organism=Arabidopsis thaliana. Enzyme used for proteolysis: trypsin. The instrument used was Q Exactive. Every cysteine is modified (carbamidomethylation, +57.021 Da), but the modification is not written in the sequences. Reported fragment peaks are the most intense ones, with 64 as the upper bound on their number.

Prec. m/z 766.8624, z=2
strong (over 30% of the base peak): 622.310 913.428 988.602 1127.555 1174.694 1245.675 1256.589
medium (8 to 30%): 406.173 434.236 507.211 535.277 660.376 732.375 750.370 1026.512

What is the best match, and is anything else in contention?
FEETLYQSTTEGK, 0.99

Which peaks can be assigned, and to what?
- y(5)+, 535.28
- y(6)+, 622.31
- y(7)+, 750.37
- y(8)+, 913.43
- y(9)+, 1026.51
- y(10)+, 1127.56
- y(11)+, 1256.59
- b(4)+, 507.21

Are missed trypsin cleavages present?
None.

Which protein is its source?
Fructose-bisphosphate aldolase 2, chloroplastic (FBA2, Q944G9), residues 118 to 130; it is shared, with other genes numbering 1.

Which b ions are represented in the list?
b4.

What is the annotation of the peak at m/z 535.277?
The peak at m/z 535.277 is assigned to y(5)+, which represents the last 5 residues (TTEGK), charge 1+.